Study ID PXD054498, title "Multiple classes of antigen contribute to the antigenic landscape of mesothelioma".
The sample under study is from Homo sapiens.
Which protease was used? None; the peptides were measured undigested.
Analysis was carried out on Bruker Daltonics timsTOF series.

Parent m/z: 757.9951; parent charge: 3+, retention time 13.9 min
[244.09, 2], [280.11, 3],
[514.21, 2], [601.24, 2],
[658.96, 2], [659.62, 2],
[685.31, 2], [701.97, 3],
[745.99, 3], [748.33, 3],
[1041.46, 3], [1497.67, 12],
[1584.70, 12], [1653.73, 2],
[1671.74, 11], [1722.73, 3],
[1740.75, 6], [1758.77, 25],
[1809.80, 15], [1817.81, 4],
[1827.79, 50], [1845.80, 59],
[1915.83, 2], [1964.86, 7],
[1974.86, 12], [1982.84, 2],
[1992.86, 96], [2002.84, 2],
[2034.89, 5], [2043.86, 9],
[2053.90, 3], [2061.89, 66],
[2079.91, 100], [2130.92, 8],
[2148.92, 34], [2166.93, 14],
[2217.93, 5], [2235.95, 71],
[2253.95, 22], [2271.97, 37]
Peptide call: SGGFGARDYRQSSGASSSSFSSS, 90%
Modifications: none; Molecular formula: C92H138N30O38; Theoretical neutral mass: 2270.9788 Da; Share of listed intensity explained: 78%; Bond coverage: 10 of 22; Protein match: ATP-dependent RNA helicase DDX3X (DDX3X, O00571); Position in protein: 594-616
Fragment ions:
280.11  y3
514.21  y5
601.24  y6
685.31  b13 2+
748.33  b8
1497.67  b15
1584.70  b16
1653.73  b17-H2O
1671.74  b17
1740.75  b18-H2O
1758.77  b18
1817.81  a19
1827.79  b19-H2O
1845.80  b19
1964.86  a20
1974.86  b20-H2O
1992.86  b20
2061.89  b21-H2O
2079.91  b21
2148.92  b22-H2O
2166.93  b22
2271.97  parent